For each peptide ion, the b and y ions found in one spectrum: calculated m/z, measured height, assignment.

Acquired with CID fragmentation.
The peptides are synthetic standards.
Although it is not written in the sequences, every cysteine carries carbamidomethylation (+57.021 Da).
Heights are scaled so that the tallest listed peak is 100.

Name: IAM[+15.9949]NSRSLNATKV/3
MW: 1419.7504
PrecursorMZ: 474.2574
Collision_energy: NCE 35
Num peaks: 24
185.128 10 b2
246.181 3 y2
332.164 2 b3
345.174 3 b6^2
347.229 2 y3
388.690 4 b7^2
418.266 4 y4
445.232 11 b8^2
446.207 2 b4
488.283 9 y9^2
502.253 5 b9^2
532.309 18 y5
533.239 5 b5
537.772 3 b10^2
545.304 37 y10^2
588.296 2 b11^2
618.822 100 y11^2
645.393 10 y6
652.343 9 b12^2
654.340 83 y12^2
732.425 3 y7
776.372 4 b7
889.456 1 b8
1175.584 1 b11

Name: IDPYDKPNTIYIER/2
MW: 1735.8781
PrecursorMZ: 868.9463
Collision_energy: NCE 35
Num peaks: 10
567.319 4 y9^2
580.309 2 y4
604.261 1 b5
624.833 2 y10^2
706.364 2 y11^2
754.891 100 y12^2
812.404 3 y13^2
1005.536 18 y8
1133.631 4 y9
1248.658 2 y10

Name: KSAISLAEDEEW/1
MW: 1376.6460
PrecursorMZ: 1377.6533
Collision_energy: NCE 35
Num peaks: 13
487.287 2 b5
600.372 12 b6
671.409 12 b7
778.289 2 y6
800.451 18 b8
891.373 3 y7
915.478 51 b9
978.405 4 y8
1044.521 35 b10
1091.489 2 y9
1162.526 2 y10
1173.563 100 b11
1249.558 3 y11

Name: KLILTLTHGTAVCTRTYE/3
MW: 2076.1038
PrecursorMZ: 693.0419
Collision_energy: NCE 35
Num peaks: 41
242.186 2 b2
311.124 2 y2
355.270 4 b3
415.179 3 y6^2
460.800 6 b8^2
464.713 2 y7^2
468.354 5 b4
489.311 6 b9^2
500.232 1 y8^2
539.835 13 b10^2
550.756 3 y9^2
568.273 5 y4
569.402 6 b5
575.353 13 b11^2
579.266 3 y10^2
624.887 13 b12^2
647.796 14 y11^2
669.320 10 y5
682.486 5 b6
698.320 2 y12^2
704.903 2 b13^2
754.862 5 y13^2
755.427 4 b14^2
783.534 7 b7
805.386 26 y14^2
829.351 33 y6
833.477 7 b15^2
861.928 44 y15^2
884.001 6 b16^2
918.470 91 y16^2
920.593 6 b8
928.419 21 y7
965.533 35 b17^2
975.012 100 y17^2
977.614 2 b9
999.456 14 y8
1100.504 6 y9
1149.699 2 b11
1157.526 15 y10
1294.584 3 y11
1395.632 2 y12

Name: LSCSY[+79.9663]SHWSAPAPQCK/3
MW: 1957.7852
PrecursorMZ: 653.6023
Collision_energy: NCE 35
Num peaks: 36
201.123 5 b2
266.631 1 y4^2
307.143 2 y2
350.676 27 y6^2
361.154 4 b3
386.195 4 y7^2
429.711 3 y8^2
435.202 7 y3
448.186 2 b4
458.157 8 b7^2
522.750 9 y9^2
532.255 25 y4
551.197 11 b8^2
591.280 6 y10^2
594.713 8 b9^2
603.292 6 y5
630.231 27 b10^2
634.796 63 y11^2
678.758 3 b11^2
691.216 2 b5
700.345 72 y6
714.276 8 b12^2
756.310 20 y12^2
762.802 3 b13^2
771.382 14 y7
778.248 1 b6
799.827 61 y13^2
826.832 3 b14^2
858.414 18 y8
879.842 100 y14^2
906.847 12 b15^2
915.307 12 b7
923.358 34 y15^2
1044.493 7 y9
1101.386 1 b8
1259.455 7 b10

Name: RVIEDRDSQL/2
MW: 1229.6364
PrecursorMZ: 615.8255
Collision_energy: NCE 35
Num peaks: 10
256.177 11 b2
369.261 22 b3
486.249 17 b8^2
498.303 100 b4
550.278 6 b9^2
618.321 11 y5
733.348 72 y6
862.390 28 y7
975.474 39 y8
1074.543 44 y9